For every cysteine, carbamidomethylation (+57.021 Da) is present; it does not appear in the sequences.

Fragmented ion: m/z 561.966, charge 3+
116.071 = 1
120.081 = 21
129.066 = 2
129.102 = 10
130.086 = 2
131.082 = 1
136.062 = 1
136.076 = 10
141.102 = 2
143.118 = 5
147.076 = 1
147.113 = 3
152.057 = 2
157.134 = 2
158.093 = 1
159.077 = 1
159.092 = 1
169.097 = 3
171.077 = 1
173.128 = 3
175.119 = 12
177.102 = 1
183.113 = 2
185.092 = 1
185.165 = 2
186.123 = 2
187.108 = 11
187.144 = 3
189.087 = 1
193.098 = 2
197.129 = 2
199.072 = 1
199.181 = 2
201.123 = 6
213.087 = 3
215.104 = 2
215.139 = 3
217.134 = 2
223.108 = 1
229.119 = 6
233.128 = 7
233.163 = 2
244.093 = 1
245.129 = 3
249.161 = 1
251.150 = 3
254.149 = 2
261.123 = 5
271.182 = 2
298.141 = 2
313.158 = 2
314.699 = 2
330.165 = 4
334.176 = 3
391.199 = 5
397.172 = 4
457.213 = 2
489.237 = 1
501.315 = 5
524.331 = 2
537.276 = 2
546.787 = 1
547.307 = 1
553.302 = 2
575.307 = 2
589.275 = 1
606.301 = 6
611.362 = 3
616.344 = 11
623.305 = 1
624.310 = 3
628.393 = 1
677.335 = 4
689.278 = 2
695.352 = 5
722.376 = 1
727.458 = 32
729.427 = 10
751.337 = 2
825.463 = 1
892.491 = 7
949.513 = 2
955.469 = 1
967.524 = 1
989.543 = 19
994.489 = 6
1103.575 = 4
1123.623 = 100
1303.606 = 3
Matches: {"LHGTQSAPYIDQVVR": 0.99}
PTMs: none; Calculated monoisotopic mass: 1682.8740 Da; Bond coverage: 9 of 14; Organism: Mus musculus; Cleavage: one end was not made by the enzyme
Interpreted peaks: 136.076 (imm(Y)), 158.093 (y1-NH3), 175.119 (y1), 251.150 (b2), 489.237 (internal PYID), 501.315 (y4), 537.276 (b5), 606.301 (b6-H2O), 616.344 (y5), 624.310 (b6), 677.335 (b7-H2O), 695.352 (b7), 729.427 (y6), 892.491 (y7), 955.469 (b9), 989.543 (y8)

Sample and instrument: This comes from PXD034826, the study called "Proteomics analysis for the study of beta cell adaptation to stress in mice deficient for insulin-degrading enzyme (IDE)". Taxonomy: Mus musculus. Recorded for this sample: strain: NOD; material: pancreatic islets. The proteins were cleaved with trypsin. Note that the instrument was timsTOF. The peak lists were processed by MaxQuant, which moves fragments of known charge to their 1+ m/z.